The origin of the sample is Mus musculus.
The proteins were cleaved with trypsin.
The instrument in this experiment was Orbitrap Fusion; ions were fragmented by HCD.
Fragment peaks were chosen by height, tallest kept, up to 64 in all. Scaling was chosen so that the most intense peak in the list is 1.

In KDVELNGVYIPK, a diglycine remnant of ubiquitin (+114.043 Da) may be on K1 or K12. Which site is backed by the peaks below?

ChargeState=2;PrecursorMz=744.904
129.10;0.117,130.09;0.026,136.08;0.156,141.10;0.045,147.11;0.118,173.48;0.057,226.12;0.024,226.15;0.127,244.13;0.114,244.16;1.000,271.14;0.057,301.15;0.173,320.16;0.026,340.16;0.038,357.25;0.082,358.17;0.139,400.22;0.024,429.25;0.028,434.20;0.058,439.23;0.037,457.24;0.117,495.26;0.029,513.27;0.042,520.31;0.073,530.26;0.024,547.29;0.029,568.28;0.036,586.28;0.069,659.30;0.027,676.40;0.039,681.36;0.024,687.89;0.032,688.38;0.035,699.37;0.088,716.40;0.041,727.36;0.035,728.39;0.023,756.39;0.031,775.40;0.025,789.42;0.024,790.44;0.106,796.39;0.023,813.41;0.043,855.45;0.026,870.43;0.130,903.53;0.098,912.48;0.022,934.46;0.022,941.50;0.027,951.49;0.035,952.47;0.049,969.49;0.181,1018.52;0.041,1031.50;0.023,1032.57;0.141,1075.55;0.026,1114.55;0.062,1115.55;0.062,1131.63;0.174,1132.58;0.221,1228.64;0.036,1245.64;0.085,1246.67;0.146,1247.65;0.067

y(2) at 244.16, b(8) at 969.49 and b(9) at 1132.58 will fit K1 but will not fit K12. K(+114.04)DVELNGVYIPK, modified at K1.

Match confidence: 99%
Identified fragments: [(147.11, "y(1)"), (244.16, "y(2)"), (357.25, "y(3)"), (520.31, "y(4)"), (676.40, "y(6)"), (790.44, "y(7)"), (903.53, "y(8)"), (1032.57, "y(9)"), (1131.63, "y(10)"), (1246.67, "y(11)"), (358.17, "b(2)"), (457.24, "b(3)"), (586.28, "b(4)"), (699.37, "b(5)"), (813.41, "b(6)"), (870.43, "b(7)"), (969.49, "b(8)"), (1132.58, "b(9)"), (1245.64, "b(10)"), (129.10, "y(1)-18"), (130.09, "y(1)-17"), (226.15, "y(2)-18"), (340.16, "b(2)-18"), (439.23, "b(3)-18"), (568.28, "b(4)-18"), (681.36, "b(5)-18"), (796.39, "b(6)-17"), (951.49, "b(8)-18"), (952.47, "b(8)-17"), (1114.55, "b(9)-18"), (429.25, "a(3)"), (941.50, "a(8)"), (271.14, "int NGV"), (320.16, "int GVY"), (434.20, "int NGVY"), (136.08, "Y immonium"), (1115.55, "b(9)-18 13C")]